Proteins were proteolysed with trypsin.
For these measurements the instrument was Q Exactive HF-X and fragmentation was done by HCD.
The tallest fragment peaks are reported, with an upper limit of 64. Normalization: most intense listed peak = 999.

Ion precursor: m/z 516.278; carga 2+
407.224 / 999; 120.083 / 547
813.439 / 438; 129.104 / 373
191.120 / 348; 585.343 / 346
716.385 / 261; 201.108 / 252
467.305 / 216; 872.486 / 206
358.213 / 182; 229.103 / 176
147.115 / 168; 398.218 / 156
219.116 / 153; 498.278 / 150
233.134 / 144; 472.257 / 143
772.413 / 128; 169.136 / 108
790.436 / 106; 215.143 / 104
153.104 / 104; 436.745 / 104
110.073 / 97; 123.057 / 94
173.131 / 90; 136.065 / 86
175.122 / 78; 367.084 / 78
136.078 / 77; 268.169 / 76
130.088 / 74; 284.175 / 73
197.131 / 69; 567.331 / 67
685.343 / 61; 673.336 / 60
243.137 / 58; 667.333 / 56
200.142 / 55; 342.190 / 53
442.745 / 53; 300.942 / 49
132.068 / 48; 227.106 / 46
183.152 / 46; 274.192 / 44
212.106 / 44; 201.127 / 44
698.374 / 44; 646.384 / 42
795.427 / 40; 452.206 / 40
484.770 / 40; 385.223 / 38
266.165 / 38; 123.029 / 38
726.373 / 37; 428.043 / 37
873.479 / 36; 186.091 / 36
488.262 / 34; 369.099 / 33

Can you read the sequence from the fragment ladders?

A neutral mass of 1030.541 Da follows from the precursor at m/z 516.278 with charge 2+.

y series read C-terminus first; origin at water plus a proton (19.018):
y1 147.115: +128.097 = K
y2 284.175: +137.060 = H
y3 385.223: +101.048 = T
y4 472.257: +87.034 = S
y5 585.343: +113.086 = L/I
y6 716.385: +131.042 = M
y7 813.439: +97.054 = P
Beyond the last y ion, up to the whole peptide (MH+): 218.11 = maybe A + F; order not shown

These steps get as far as [218.11]PMLSTHK, leaving the gaps open. Mass does not tell L from I, so L stands for either.

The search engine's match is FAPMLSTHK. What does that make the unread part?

Gap 218.11 -> FA (218.106)
Peptide mass: 1030.527 Da (calculated).

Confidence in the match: very high, 99%
Annotation: 147.115 is y1; 284.175 is y2; 385.223 is y3; 472.257 is y4; 585.343 is y5; 716.385 is y6; 813.439 is y7; 407.224 is y7(2+); 442.745 is y8(2+); 219.116 is b2; 129.104 is y1-H2O; 130.088 is y1-NH3; 266.165 is y2-H2O; 567.331 is y5-H2O; 698.374 is y6-H2O; 795.427 is y7-H2O; 398.218 is y7-H2O(2+); 191.120 is a2; 173.131 is int(LS-CO); 201.108 is int(PM-CO); 201.127 is int(LS); 229.103 is int(PM); 342.190 is int(PML); 667.333 is int(PMLSTH); 110.073 is imm H; 120.083 is imm F